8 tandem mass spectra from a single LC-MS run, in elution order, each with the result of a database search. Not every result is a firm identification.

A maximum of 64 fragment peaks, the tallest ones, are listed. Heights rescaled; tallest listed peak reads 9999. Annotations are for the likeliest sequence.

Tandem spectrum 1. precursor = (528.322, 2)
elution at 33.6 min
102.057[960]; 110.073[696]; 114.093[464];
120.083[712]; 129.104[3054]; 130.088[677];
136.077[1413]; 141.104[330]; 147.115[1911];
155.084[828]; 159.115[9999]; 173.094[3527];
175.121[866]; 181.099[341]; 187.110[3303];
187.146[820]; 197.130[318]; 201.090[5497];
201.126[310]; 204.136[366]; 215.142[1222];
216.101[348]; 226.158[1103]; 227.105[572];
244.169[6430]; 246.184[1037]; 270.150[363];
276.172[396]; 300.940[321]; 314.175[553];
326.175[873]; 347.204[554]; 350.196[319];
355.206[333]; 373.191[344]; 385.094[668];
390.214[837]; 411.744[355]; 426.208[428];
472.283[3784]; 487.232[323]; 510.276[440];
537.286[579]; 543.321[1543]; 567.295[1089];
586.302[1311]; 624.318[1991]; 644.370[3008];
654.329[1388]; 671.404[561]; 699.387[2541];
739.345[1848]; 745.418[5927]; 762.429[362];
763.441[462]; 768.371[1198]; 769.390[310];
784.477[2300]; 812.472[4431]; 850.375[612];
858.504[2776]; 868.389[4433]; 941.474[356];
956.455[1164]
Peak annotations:
147.115: y1
244.169: y2
586.302: b5
699.387: b6
350.196: b6²⁺
812.472: b7
129.104: y1-H2O
130.088: y1-NH3
226.158: y2-H2O
784.477: a7
Ranked matches: {"RSDNLLIPK": "65%"}
Likely also present: SVEDSFNTR (2+, m/z 527.75): y1 175.121, b2 187.110, y2 276.172, y3 390.214, y4 537.286, y5 624.318, y6 739.345, y7 868.389

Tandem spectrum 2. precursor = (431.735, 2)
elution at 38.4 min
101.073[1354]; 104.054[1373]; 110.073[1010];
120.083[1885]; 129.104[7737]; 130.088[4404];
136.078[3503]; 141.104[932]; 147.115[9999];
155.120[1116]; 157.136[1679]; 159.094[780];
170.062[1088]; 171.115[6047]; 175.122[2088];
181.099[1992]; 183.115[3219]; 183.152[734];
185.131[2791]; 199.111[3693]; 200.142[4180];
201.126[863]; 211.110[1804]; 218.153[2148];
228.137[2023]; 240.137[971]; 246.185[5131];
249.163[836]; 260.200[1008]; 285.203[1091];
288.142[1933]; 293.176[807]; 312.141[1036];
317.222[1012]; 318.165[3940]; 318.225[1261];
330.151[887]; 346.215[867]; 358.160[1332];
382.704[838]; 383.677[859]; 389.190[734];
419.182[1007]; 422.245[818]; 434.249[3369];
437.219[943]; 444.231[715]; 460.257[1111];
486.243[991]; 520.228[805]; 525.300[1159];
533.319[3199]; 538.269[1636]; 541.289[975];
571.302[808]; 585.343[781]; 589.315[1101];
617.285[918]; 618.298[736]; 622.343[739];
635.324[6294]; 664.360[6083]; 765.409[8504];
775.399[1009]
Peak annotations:
147.115: y1
201.126: b2
389.190: b4
520.228: b5
130.088: y1-NH3
183.115: b2-H2O
240.137: b3-H2O
104.054: immonium M
Ranked matches: {"LSGMMVPK": "30%"}

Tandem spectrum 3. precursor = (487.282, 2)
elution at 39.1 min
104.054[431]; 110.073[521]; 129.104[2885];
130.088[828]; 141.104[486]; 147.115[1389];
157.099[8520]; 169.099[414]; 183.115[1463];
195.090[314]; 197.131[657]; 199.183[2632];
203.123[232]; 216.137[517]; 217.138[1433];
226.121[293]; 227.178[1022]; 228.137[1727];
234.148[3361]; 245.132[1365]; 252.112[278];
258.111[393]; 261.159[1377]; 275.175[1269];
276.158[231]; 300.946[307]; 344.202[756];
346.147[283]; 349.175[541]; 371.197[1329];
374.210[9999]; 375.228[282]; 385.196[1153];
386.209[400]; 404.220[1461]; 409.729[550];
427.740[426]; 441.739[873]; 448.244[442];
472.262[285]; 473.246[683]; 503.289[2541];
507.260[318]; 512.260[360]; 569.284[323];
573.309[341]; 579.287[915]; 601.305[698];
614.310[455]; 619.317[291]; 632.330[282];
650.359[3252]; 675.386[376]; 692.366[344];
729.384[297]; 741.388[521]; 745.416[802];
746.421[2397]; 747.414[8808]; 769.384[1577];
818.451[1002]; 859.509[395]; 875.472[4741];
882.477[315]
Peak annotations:
147.115: y1
261.159: y2
503.289: y4
859.509: y7
129.104: y1-H2O
130.088: y1-NH3
Ranked matches: {"NVRTLENK": "45%"}

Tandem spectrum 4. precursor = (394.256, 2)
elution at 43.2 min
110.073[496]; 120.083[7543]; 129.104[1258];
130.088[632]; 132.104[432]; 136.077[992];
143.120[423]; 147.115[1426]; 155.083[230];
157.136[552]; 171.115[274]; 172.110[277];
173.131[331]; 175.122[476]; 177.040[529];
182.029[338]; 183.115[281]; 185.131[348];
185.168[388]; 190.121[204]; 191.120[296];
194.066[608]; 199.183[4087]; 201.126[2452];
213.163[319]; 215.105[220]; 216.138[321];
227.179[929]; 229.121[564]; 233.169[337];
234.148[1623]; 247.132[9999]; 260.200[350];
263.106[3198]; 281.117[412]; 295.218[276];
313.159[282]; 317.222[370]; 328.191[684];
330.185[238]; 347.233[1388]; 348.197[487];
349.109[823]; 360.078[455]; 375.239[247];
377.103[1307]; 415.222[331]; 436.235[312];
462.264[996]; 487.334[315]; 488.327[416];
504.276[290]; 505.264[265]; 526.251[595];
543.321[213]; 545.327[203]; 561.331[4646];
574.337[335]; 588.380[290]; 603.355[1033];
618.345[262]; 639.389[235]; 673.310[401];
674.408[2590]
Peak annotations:
147.115: y1
234.148: y2
347.233: y3
462.264: y4
561.331: y5
227.179: b2
129.104: y1-H2O
130.088: y1-NH3
216.138: y2-H2O
543.321: y5-H2O
199.183: a2
328.191: internal IVD
415.222: internal VDLS
Ranked matches: {"IIVDLSK": "95%"}

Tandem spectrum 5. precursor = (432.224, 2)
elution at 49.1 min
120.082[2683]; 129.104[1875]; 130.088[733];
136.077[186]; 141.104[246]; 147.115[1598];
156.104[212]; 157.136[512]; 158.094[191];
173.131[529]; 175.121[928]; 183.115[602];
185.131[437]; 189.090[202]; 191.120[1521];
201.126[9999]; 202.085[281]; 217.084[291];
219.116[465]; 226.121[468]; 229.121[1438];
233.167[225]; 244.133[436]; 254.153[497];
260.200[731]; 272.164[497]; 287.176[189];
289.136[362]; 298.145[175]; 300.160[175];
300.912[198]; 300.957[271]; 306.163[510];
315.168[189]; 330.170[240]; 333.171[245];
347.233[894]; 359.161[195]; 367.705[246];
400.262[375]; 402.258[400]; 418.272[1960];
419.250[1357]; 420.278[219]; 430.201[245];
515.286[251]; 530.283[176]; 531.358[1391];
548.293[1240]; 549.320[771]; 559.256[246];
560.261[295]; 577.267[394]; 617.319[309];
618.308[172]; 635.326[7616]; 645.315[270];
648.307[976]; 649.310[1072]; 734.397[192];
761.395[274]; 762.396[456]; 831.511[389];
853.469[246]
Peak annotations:
175.121: y1
306.163: y2
419.250: y3
548.293: y4
635.326: y5
229.121: b2
158.094: y1-NH3
289.136: y2-NH3
530.283: y4-H2O
617.319: y5-H2O
298.145: b3-H2O
201.126: a2
189.090: internal SE-CO
217.084: internal SE
330.170: internal LSE
Ranked matches: {"DLSELMR": "90%"}
Likely also present: AFDKDAIIASLK (3+, m/z 431.25): y1 147.115, b2 219.116, y2 260.200, y3 347.233, y4 418.272, y5 531.358, b5 577.267, b6 648.307, b7 761.395

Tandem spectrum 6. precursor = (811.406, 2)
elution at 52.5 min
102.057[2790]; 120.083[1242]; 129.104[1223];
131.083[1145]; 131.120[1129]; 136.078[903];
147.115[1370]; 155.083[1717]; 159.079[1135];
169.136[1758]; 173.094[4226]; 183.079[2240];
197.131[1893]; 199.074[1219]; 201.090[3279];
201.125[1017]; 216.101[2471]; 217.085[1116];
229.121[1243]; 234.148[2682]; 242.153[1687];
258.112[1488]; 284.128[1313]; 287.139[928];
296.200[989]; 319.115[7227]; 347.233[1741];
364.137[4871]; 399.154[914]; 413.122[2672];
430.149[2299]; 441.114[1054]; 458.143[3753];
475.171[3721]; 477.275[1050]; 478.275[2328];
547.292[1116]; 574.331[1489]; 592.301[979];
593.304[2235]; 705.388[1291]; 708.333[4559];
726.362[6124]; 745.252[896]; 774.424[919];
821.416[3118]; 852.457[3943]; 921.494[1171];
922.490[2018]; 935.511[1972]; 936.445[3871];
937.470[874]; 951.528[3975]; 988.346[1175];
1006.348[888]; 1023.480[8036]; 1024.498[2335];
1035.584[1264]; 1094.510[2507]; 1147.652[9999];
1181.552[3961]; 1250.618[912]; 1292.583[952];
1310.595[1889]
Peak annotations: none made
Ranked matches: unidentified

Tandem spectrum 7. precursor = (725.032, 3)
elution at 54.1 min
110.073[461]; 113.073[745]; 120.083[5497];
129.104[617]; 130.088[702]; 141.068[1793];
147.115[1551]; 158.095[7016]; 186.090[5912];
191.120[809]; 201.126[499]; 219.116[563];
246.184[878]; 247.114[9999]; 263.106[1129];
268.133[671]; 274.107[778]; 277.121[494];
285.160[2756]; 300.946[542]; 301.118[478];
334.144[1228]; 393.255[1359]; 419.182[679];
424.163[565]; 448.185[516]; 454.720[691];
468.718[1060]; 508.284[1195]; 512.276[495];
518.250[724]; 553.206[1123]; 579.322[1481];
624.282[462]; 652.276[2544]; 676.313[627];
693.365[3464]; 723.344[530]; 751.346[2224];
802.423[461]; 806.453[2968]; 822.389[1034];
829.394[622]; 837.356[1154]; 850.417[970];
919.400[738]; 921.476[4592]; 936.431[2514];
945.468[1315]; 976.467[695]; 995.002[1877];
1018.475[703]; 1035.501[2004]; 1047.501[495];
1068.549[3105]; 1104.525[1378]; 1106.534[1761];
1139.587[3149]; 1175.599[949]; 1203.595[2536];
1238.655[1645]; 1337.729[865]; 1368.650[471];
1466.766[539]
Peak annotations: none made
Ranked matches: unassigned

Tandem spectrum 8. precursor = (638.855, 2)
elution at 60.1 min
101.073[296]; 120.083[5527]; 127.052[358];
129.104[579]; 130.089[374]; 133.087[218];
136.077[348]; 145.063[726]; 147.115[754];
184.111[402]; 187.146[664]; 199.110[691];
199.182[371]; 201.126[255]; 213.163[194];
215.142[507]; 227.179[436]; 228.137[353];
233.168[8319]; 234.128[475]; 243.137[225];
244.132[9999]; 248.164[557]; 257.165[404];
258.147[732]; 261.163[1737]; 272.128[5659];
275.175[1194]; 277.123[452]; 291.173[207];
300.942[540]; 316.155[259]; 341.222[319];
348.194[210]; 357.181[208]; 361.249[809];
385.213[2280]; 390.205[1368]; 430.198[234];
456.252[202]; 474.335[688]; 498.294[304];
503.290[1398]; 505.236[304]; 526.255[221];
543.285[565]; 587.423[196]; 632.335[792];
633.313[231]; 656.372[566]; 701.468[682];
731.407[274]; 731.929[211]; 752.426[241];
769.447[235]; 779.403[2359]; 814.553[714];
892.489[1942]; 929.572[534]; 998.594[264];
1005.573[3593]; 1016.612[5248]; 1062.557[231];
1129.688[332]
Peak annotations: none made
Ranked matches: unknown

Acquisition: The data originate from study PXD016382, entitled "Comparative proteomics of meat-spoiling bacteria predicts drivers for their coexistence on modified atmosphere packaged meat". Conditions of this sample: material: bacterial cells; medium: meat simulation medium; time: exponential growth phase. Protease used: trypsin. Run on Q Exactive HF-X, fragmented with HCD.